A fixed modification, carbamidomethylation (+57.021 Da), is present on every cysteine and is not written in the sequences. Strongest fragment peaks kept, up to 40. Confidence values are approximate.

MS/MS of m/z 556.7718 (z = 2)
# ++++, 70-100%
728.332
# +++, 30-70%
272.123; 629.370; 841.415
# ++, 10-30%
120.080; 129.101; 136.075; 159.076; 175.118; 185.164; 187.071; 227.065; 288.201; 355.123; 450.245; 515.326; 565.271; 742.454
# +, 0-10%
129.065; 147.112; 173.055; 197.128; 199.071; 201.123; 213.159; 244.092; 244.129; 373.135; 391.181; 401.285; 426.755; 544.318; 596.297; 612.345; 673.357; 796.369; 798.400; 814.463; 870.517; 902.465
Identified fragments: y1 +R = 175.118, y3 +QF = 450.245, y4 +D = 565.271, y5 +Y = 728.332, y6 +I = 841.415, b2 +GD = 173.055, b3 +V = 272.123, a3 = 244.129, int(VI-CO) = 185.164, int(VI) = 213.159, int(DQ) = 244.092, immonium F = 120.080, immonium Y = 136.075
Putative IDs: {"GDVIYDQFR": "confident"}
PTMs: none
Chemical formula: C50H73N13O16
Precursor mass error: -0.7 ppm
Share of listed intensity explained: 55%
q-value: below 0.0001
Source protein: Valine--tRNA ligase (glp-4, Q9U1Q4)
Location: 207-215

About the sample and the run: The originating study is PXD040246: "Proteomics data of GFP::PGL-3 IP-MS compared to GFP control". This one is from Caenorhabditis elegans. Proteins were digested with trypsin. Tandem mass spectra were obtained on Orbitrap Exploris 480 by means of HCD fragmentation.